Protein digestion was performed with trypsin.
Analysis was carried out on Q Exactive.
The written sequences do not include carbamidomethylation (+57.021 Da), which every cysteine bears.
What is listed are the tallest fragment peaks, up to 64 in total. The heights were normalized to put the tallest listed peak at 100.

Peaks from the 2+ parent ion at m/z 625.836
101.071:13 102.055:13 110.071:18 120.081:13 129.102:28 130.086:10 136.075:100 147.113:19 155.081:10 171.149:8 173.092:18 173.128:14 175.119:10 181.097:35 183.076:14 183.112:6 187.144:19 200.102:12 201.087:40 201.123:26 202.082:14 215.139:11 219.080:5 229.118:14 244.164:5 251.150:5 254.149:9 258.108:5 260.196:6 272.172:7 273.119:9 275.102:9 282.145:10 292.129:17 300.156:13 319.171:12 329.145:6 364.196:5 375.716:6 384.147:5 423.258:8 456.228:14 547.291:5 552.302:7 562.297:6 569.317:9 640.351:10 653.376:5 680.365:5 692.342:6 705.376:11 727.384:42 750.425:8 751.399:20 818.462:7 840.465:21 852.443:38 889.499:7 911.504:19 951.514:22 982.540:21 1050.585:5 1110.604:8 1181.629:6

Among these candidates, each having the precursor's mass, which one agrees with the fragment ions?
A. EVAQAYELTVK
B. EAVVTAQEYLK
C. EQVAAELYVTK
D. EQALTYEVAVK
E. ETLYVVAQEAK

Candidate B, EAVVTAQEYLK.

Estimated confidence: 99%
Ions assigned: y1 = 147.113 | y2 = 260.196 | y3 = 423.258 | y4 = 552.302 | y5 = 680.365 | y6 = 751.399 | y7 = 852.443 | y8 = 951.514 | y9 = 1050.585 | b2 = 201.087 | b3 = 300.156 | y1-H2O = 129.102 | y1-NH3 = 130.086 | b2-H2O = 183.076 | b3-H2O = 282.145 | a1 = 102.055 | a2 = 173.092 | int(AQE) = 329.145 | imm(Q) = 101.071 | imm(Y) = 136.075
Looks chimeric with: YQSNAEAQAAISALHGSR, 3+, precursor 625.31. Ions: y1 = 175.119 | b2 = 292.129 | y3 = 319.171 | y4 = 456.228 | y5 = 569.317 | y6 = 640.351 | y7 = 727.384 | y8 = 840.465 | y9 = 911.504 | y10 = 982.540 | y11 = 1110.604